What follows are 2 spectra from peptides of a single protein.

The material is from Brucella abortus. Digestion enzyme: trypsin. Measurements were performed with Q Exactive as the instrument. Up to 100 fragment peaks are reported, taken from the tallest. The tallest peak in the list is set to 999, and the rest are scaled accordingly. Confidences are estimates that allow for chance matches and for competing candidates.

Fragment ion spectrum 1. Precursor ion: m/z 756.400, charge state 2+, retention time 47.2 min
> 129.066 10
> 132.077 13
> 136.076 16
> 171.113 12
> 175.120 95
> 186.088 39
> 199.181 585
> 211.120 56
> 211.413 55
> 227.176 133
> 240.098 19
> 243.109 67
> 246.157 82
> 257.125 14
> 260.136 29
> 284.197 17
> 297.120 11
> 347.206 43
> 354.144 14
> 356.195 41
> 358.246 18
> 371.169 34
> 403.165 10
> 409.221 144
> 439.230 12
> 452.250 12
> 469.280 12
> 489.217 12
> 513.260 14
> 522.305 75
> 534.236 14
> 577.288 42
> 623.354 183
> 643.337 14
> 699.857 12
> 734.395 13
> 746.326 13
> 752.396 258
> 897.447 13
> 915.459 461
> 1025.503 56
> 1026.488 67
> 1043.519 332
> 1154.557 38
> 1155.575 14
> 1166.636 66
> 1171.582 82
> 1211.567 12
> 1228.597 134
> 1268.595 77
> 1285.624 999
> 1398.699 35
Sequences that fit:
1. LIGGQQYETLYAR [confident]
Marked peaks: {"1285.624": "y11", "199.181": "a2", "915.459": "y7", "1043.519": "y8", "752.396": "y6", "623.354": "y5", "409.221": "y3", "1228.597": "y10", "227.176": "b2", "175.120": "y1", "1171.582": "y9", "246.157": "y2", "1268.595": "y11-NH3", "522.305": "y4", "1026.488": "y8-NH3", "243.109": "int GGQ", "1025.503": "y8-H2O", "577.288": "y9-H2O²⁺", "356.195": "int IGGQ", "186.088": "int GQ", "1154.557": "y9-NH3", "1398.699": "y12", "371.169": "int GGQQ", "284.197": "b3", "136.076": "immonium Y", "257.125": "int QQ", "513.260": "y8-H2O²⁺", "897.447": "y7-H2O", "1211.567": "y10-NH3", "699.857": "y12²⁺", "469.280": "b5", "171.113": "int IG", "452.250": "b5-NH3"}

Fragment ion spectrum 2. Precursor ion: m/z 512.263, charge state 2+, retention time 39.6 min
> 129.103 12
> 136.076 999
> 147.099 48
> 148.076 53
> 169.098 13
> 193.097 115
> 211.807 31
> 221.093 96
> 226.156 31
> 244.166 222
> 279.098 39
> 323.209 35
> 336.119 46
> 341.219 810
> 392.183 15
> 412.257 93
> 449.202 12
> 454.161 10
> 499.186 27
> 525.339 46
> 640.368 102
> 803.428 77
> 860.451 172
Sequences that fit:
1. YGYDLAPPK [confident]
Marked peaks: {"136.076": "immonium Y", "341.219": "y3", "244.166": "y2", "860.451": "y8", "193.097": "a2", "640.368": "y6", "221.093": "b2", "412.257": "y4", "803.428": "y7", "336.119": "int GYD", "525.339": "y5", "279.098": "int YD", "323.209": "y3-H2O", "226.156": "y2-H2O", "499.186": "b4", "392.183": "int YDL", "169.098": "int AP", "449.202": "int GYDL", "129.103": "y1-H2O"}

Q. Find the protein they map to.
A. Sugar ABC transporter, periplasmic sugar-binding protein (BruAb1_0230, Q57FE7).

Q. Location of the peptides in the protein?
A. LIGGQQYETLYAR (40-52), YGYDLAPPK (169-177).

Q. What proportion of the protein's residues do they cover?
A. 5% of the protein: 22 of 439 residues.